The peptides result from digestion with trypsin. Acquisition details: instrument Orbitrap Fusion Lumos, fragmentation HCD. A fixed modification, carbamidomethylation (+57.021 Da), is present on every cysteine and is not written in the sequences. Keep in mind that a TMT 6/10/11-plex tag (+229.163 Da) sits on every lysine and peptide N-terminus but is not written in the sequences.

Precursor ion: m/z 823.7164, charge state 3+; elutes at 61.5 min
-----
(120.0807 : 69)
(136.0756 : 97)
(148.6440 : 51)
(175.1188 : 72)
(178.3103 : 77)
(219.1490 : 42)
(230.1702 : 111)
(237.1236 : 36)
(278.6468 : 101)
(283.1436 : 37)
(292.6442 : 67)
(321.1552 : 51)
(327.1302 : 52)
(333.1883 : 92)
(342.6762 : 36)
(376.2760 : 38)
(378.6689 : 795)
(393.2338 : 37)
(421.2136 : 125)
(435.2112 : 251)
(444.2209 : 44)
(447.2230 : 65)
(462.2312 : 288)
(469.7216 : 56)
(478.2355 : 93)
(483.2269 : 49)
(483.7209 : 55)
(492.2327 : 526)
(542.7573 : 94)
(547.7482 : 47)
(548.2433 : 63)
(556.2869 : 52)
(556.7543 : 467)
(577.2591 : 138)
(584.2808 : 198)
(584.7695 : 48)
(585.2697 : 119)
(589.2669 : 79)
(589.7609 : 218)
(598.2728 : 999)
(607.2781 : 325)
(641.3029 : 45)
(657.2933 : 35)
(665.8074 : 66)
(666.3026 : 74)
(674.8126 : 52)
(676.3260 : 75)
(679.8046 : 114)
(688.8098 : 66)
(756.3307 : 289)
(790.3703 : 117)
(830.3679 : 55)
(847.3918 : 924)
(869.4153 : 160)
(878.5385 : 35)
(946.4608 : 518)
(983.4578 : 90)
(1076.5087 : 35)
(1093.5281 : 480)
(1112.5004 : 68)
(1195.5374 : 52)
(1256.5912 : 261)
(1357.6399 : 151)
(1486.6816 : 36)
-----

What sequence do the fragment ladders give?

Precursor m/z = 823.7164, charge = 3+, neutral mass = 2468.127 Da.

For the y series, read from the C-terminus and start from water plus a proton (19.018):
y1 175.1188: +156.1010 = R
y3 333.1883: +158.0695 = a gap that could be A + S, or G + T
y4 462.2312: +129.0429 = E
y5 577.2591: +115.0279 = D
y6 676.3260: +99.0669 = V
y7 790.3703: +114.0443 = N
y8 847.3918: +57.0215 = G
y9 946.4608: +99.0690 = V
y10 1093.5281: +147.0673 = F
y11 1256.5912: +163.0631 = Y
y12 1357.6399: +101.0487 = T
y13 1486.6816: +129.0417 = E
Step from the last y ion to MH+: 982.45 = an unread stretch

b ladder, read from the N-terminal end, beginning with a proton (1.007):
b2 447.2230: +446.2157 = a gap that could be C(+57.02) + G, after taking off the terminal +229.16
b3 584.2808: +137.0578 = H
b4 641.3029: +57.0221 = G
b5 756.3307: +115.0278 = D
b6 869.4153: +113.0846 = L/I
b7 983.4578: +114.0425 = N
b8 1112.5004: +129.0426 = E

Together the steps give <gap 446.2157>HGDLNETYFVGNVDE<gap 158.0695>R, with each open stretch written as its mass. Read L as L or I.

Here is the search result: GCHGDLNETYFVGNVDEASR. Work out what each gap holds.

Gap 446.2157 -> [TMT6plex]-GC[Carbamidomethyl] (446.215)
Gap 158.0695 -> AS (158.069)
Its calculated mass is 2468.123 Da, and the precursor gives 2468.127.

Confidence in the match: secure, 99%
Fragment annotation:
- 175.12: y1
- 333.19: y3
- 462.23: y4
- 577.26: y5
- 676.33: y6
- 790.37: y7
- 847.39: y8
- 946.46: y9
- 1093.53: y10
- 1256.59: y11
- 1357.64: y12
- 1486.68: y13
- 447.22: b2
- 584.28: b3
- 292.64: b3 2+
- 641.30: b4
- 321.16: b4 2+
- 756.33: b5
- 378.67: b5 2+
- 869.42: b6
- 435.21: b6 2+
- 983.46: b7
- 492.23: b7 2+
- 1112.50: b8
- 556.75: b8 2+
- 607.28: b9 2+
- 688.81: b10 2+
- 444.22: y4-H2O
- 830.37: y8-NH3
- 1076.51: y10-NH3
- 483.23: b7-H2O 2+
- 483.72: b7-NH3 2+
- 547.75: b8-H2O 2+
- 548.24: b8-NH3 2+
- 1195.54: b9-H2O
- 598.27: b9-H2O 2+
- 679.80: b10-H2O 2+
- 556.29: a3
- 120.08: F immonium
- 136.08: Y immonium
- 230.17: whole tag